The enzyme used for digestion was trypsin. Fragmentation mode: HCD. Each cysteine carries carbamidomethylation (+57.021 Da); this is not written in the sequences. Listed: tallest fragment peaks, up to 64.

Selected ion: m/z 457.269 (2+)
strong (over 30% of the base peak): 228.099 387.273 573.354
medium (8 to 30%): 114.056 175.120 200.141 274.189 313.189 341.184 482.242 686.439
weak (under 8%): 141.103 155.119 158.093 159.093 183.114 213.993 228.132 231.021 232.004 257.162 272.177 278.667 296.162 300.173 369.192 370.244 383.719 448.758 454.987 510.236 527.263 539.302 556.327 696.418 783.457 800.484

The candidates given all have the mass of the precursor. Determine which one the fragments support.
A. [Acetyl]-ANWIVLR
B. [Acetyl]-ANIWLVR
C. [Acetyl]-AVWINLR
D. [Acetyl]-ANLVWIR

[Acetyl]-ANIWLVR, labeled B.

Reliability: 0.99
Marked peaks:
y1	175.12
y2	274.19
y3	387.27
y4	573.35
y5	686.44
y6	800.48
b1	114.06
b2	228.10
b3	341.18
b4	527.26
y1-NH3	158.09
y2-NH3	257.16
y3-NH3	370.24
y4-NH3	556.33
y4-NH3 2+	278.67
y6-NH3	783.46
b4-NH3	510.24
a3	313.19
precursor-NH3 2+	448.76
int. IW-CO	272.18
int. IW	300.17
immonium W	159.09